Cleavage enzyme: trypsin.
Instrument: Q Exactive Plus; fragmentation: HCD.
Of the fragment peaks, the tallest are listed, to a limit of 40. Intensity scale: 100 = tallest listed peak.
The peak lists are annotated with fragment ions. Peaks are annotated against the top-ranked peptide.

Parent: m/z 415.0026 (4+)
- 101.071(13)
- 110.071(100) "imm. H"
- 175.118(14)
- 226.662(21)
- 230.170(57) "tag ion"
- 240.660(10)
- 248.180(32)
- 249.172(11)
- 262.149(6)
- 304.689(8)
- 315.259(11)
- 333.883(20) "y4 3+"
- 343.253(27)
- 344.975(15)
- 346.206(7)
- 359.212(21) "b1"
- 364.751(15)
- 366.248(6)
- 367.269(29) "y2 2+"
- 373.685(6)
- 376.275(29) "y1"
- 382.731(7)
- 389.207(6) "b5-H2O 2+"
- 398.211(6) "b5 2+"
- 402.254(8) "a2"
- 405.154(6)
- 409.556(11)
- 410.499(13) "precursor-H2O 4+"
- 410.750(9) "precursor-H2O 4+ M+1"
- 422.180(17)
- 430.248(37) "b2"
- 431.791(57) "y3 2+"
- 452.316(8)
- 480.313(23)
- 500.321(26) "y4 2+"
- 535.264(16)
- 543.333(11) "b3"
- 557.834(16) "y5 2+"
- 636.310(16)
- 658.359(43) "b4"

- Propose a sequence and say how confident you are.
  [+229.1629]-EAIDHEK[+229.1629]K[+229.1629]
P(correct): 99%

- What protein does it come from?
  Ribosomal protein S6 kinase 2 alpha (RPS6KA, P18652), residues 229 to 236 (shared; other genes: 1).

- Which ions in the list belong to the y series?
  y1, y2, y3, y4 and y5.

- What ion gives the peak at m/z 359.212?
  Ion b1 is the peak at m/z 359.212: the first residue (E), charge 1+.

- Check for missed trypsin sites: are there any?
  The count is 1, after K7.